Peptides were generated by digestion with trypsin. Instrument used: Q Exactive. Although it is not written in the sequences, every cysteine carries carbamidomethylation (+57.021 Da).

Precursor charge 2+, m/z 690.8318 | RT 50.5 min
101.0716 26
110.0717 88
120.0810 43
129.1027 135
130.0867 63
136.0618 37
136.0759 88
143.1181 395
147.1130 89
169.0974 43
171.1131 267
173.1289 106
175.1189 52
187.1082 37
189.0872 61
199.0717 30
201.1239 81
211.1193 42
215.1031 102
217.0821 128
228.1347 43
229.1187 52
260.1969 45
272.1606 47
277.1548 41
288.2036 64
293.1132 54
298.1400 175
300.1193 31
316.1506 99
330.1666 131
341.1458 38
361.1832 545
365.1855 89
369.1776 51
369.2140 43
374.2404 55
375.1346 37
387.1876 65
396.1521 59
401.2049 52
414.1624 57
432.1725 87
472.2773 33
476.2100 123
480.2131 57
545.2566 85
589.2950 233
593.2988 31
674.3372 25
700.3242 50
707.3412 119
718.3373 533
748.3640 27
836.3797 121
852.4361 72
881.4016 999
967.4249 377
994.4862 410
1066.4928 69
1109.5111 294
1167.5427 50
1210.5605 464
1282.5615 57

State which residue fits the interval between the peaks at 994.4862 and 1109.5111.
The interval measures 115.0249 and matches aspartate (D), residue mass 115.0269.

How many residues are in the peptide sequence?
12 residues.

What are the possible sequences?
AVTDLYEIDARD
Confidence: high, 90%

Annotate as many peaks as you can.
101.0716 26 unknown
110.0717 88 unknown
120.0810 43 unknown
129.1027 135 unknown
130.0867 63 unknown
136.0618 37 unknown
136.0759 88 imm Y
143.1181 395 a2
147.1130 89 unknown
169.0974 43 unknown
171.1131 267 b2
173.1289 106 int(VT-CO)
175.1189 52 unknown
187.1082 37 unknown
189.0872 61 int(TD-CO)
199.0717 30 int(TD-H2O)
201.1239 81 int(VT)
211.1193 42 unknown
215.1031 102 unknown
217.0821 128 int(TD)
228.1347 43 unknown
229.1187 52 int(DL)
260.1969 45 unknown
272.1606 47 b3
277.1548 41 int(LY)
288.2036 64 unknown
293.1132 54 int(YE)
298.1400 175 int(VTD-H2O)
300.1193 31 unknown
316.1506 99 int(VTD)
330.1666 131 int(TDL)
341.1458 38 unknown
361.1832 545 y3
365.1855 89 unknown
369.1776 51 b4-H2O
369.2140 43 unknown
374.2404 55 unknown
375.1346 37 unknown
387.1876 65 b4
396.1521 59 unknown
401.2049 52 unknown
414.1624 57 unknown
432.1725 87 unknown
472.2773 33 unknown
476.2100 123 y4
480.2131 57 unknown
545.2566 85 unknown
589.2950 233 y5
593.2988 31 unknown
674.3372 25 unknown
700.3242 50 y6-H2O
707.3412 119 unknown
718.3373 533 y6
748.3640 27 unknown
836.3797 121 unknown
852.4361 72 unknown
881.4016 999 y7
967.4249 377 unknown
994.4862 410 y8
1066.4928 69 unknown
1109.5111 294 y9
1167.5427 50 unknown
1210.5605 464 y10
1282.5615 57 unknown

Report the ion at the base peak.
m/z 881.4016 is y7: the last 7 residues (YEIDARD), charge 1+.

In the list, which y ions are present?
y3, y4, y5, y6, y7, y8, y9 and y10.